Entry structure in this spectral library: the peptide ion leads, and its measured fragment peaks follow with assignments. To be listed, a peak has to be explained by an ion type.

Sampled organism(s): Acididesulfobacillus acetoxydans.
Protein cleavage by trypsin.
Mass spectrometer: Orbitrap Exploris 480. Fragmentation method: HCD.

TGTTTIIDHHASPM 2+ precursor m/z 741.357
110.072 (176) "H immonium"
159.077 (124) "b2+"
247.113 (999) "y2+"
260.123 (204) "b3+"
343.163 (194) "b4-H2O+"
444.212 (181) "b5-H2O+"
609.305 (166) "b12-H2O++"
662.322 (238) "y12++"
679.297 (227) "y6+"
732.368 (348) "prec-H2O++"
794.339 (165) "y7+"
907.415 (394) "y8+"
1020.504 (250) "y9+"
1121.544 (352) "y10+"
1148.568 (140) "b11+"
1217.586 (197) "b12-H2O+"
1222.596 (196) "y11+"
1235.615 (329) "b12+"
How sure: 99%